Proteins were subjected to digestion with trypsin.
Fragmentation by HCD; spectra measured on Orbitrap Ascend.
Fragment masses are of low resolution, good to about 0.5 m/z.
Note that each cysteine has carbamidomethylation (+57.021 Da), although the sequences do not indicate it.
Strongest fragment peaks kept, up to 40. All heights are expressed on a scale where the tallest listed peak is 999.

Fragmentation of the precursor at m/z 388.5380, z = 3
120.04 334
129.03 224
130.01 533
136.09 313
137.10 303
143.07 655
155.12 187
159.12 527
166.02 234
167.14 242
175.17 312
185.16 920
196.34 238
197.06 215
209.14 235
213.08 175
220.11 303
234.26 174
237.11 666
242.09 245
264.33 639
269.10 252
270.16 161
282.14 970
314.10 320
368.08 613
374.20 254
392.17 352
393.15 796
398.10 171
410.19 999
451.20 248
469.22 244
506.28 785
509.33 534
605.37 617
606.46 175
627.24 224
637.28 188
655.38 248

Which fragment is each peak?
185.16 y1, 282.14 y2, 410.19 y3, 509.33 y4, 237.11 b2, 368.08 b3, 469.22 b4, 655.38 b5, 167.14 y1-H2O, 392.17 y3-H2O, 451.20 b4-H2O, 637.28 b5-H2O, 209.14 a2, 159.12 immonium W

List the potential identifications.
VHMTWVQPR[Label:13C(6)15N(4)]
Match confidence: 0.99

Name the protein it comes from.
26S proteasome non-ATPase regulatory subunit 13 (PSMD13, Q9UNM6), residues 331 to 339.

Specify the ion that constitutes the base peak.
Peak m/z 410.19 -> y3: the last 3 residues (QPR), charge 1+.

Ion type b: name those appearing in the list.
b2, b3, b4 and b5.